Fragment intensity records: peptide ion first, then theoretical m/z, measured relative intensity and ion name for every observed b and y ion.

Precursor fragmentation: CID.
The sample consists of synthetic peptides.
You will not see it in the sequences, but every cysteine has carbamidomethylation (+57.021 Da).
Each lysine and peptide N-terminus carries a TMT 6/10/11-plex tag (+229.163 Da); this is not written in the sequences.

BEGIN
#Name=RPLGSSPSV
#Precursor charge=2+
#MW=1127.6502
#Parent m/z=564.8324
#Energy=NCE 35
- 205.12 | 3.8 "y2"
- 302.17 | 34.6 "y3"
- 327.22 | 3.8 "b4^2+"
- 370.73 | 15.4 "b5^2+"
- 386.27 | 19.2 "b1"
- 389.20 | 7.7 "y4"
- 414.25 | 34.6 "b6^2+"
- 462.78 | 19.2 "b7^2+"
- 506.29 | 100.0 "b8^2+"
- 533.26 | 7.7 "y6"
- 596.41 | 3.8 "b3"
- 740.46 | 3.8 "b5"
- 743.39 | 15.4 "y8"
- 827.49 | 30.8 "b6"
END

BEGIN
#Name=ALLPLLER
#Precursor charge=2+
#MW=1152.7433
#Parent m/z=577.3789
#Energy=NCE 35
- 175.12 | 19.0 "y1"
- 301.21 | 28.0 "b1"
- 304.16 | 3.0 "y2"
- 414.29 | 45.0 "b2"
- 417.25 | 4.0 "y3"
- 527.38 | 100.0 "b3"
- 530.33 | 3.0 "y4"
- 624.43 | 4.0 "b4"
- 627.38 | 48.0 "y5"
- 737.51 | 61.0 "b5"
- 740.47 | 27.0 "y6"
- 850.60 | 34.0 "b6"
- 853.55 | 35.0 "y7"
- 979.64 | 45.0 "b7"
END

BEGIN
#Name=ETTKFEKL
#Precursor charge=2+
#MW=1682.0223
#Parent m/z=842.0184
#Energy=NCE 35
- 359.21 | 2.0 "b1"
- 459.79 | 2.0 "b4^2+"
- 460.26 | 12.0 "b2"
- 489.36 | 39.0 "y2"
- 533.32 | 4.0 "b5^2+"
- 561.31 | 7.0 "b3"
- 561.87 | 7.0 "y5^2+"
- 597.84 | 13.0 "b6^2+"
- 612.39 | 32.0 "y6^2+"
- 618.40 | 8.0 "y3"
- 662.92 | 28.0 "y7^2+"
- 765.47 | 37.0 "y4"
- 776.47 | 100.0 "b7^2+"
- 918.57 | 15.0 "b4"
- 1065.63 | 11.0 "b5"
- 1122.73 | 9.0 "y5"
- 1194.68 | 29.0 "b6"
- 1223.78 | 12.0 "y6"
- 1324.82 | 4.0 "y7"
END

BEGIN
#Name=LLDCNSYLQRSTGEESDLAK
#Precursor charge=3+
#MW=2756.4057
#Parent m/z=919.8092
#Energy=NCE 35
- 343.25 | 11.0 "b1"
- 376.28 | 18.0 "y1"
- 446.25 | 2.0 "y6^2+"
- 447.31 | 12.0 "y2"
- 456.34 | 8.0 "b2"
- 539.28 | 1.0 "y8^2+"
- 560.40 | 50.0 "y3"
- 571.37 | 55.0 "b3"
- 675.42 | 7.0 "y4"
- 711.38 | 5.0 "y11^2+"
- 731.40 | 7.0 "b4"
- 746.89 | 13.0 "b10^2+"
- 762.46 | 18.0 "y5"
- 775.40 | 4.0 "y12^2+"
- 790.41 | 3.0 "b11^2+"
- 831.95 | 6.0 "y13^2+"
- 840.93 | 6.0 "b12^2+"
- 845.44 | 9.0 "b5"
- 869.44 | 4.0 "b13^2+"
- 891.50 | 19.0 "y6"
- 932.47 | 4.0 "b6"
- 933.96 | 18.0 "b14^2+"
- 956.99 | 4.0 "y15^2+"
- 998.49 | 23.0 "b15^2+"
- 1014.02 | 4.0 "y16^2+"
- 1020.54 | 3.0 "y7"
- 1042.00 | 3.0 "b16^2+"
- 1077.56 | 14.0 "y8"
- 1094.03 | 98.0 "y17^2+"
- 1095.53 | 53.0 "b7"
- 1099.52 | 100.0 "b17^2+"
- 1151.54 | 22.0 "y18^2+"
- 1156.06 | 12.0 "b18^2+"
- 1178.61 | 6.0 "y9"
- 1191.58 | 14.0 "b19^2+"
- 1208.62 | 41.0 "b8"
- 1265.64 | 18.0 "y10"
- 1336.68 | 4.0 "b9"
- 1680.86 | 2.0 "b12"
END

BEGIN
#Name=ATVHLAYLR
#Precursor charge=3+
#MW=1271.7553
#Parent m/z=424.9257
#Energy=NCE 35
- 175.12 | 3.0 "y1"
- 288.20 | 2.0 "y2"
- 318.20 | 2.0 "y5^2+"
- 319.69 | 100.0 "b4^2+"
- 376.24 | 30.0 "b5^2+"
- 386.73 | 18.0 "y6^2+"
- 402.26 | 4.0 "b2"
- 411.76 | 19.0 "b6^2+"
- 451.27 | 17.0 "y3"
- 493.29 | 6.0 "b7^2+"
- 501.32 | 54.0 "b3"
- 522.30 | 61.0 "y4"
- 549.83 | 3.0 "b8^2+"
- 635.39 | 46.0 "y5"
- 638.38 | 13.0 "b4"
END

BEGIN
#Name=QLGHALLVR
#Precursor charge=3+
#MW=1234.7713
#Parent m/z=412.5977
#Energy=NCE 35
- 175.12 | 6.0 "y1"
- 274.19 | 5.0 "y2"
- 333.20 | 100.0 "b4^2+"
- 354.73 | 27.0 "y6^2+"
- 358.23 | 5.0 "b1"
- 368.72 | 46.0 "b5^2+"
- 383.24 | 2.0 "y7^2+"
- 387.27 | 27.0 "y3"
- 425.26 | 19.0 "b6^2+"
- 471.31 | 7.0 "b2"
- 481.80 | 12.0 "b7^2+"
- 500.36 | 55.0 "y4"
- 528.33 | 47.0 "b3"
- 531.34 | 3.0 "b8^2+"
- 571.39 | 68.0 "y5"
- 665.39 | 3.0 "b4"
- 708.45 | 2.0 "y6"
END

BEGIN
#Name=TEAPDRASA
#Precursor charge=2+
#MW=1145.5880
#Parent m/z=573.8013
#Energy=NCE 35
- 248.12 | 3.0 "y3"
- 308.66 | 4.5 "y6^2+"
- 331.22 | 10.4 "b1"
- 344.17 | 1.5 "y7^2+"
- 404.23 | 88.0 "y4"
- 408.70 | 1.5 "y8^2+"
- 450.24 | 50.7 "b6^2+"
- 460.26 | 70.2 "b2"
- 485.76 | 9.0 "b7^2+"
- 519.25 | 4.5 "y5"
- 529.28 | 53.7 "b8^2+"
- 531.30 | 58.2 "b3"
- 616.30 | 19.4 "y6"
- 628.35 | 3.0 "b4"
- 687.34 | 64.2 "y7"
- 743.38 | 100.0 "b5"
- 816.38 | 16.4 "y8"
- 899.48 | 3.0 "b6"
END